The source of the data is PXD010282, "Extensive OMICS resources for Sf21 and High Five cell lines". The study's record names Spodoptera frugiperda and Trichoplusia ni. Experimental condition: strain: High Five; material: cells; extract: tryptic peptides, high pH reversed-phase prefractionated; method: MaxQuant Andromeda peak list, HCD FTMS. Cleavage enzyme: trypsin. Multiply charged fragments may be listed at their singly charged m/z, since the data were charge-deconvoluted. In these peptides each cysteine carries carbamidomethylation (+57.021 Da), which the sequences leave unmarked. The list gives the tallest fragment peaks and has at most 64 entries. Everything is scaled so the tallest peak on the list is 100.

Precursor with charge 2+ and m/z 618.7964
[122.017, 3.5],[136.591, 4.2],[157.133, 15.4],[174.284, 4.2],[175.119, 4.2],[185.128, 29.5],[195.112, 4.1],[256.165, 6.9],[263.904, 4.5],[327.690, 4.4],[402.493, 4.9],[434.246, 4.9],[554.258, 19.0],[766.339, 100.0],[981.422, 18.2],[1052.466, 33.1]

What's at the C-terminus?
Arginine, symbol R.

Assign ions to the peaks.
- a2, 157.133
- y1, 175.119
- b2, 185.128
- b3, 256.165
- y4, 554.258
- y6, 766.339
- y8, 981.422
- y9, 1052.466

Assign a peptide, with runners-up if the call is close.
{"ALASQPDSYER": "firm, 99%"}

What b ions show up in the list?
b2 and b3.

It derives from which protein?
DNA replication licensing factor MCM4 (LOC113503128, A0A7E5WIZ7, Trichoplusia ni), residues 446 to 456.

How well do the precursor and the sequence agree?
m/z calculated: 618.7964. Resulting error: 0.0 ppm.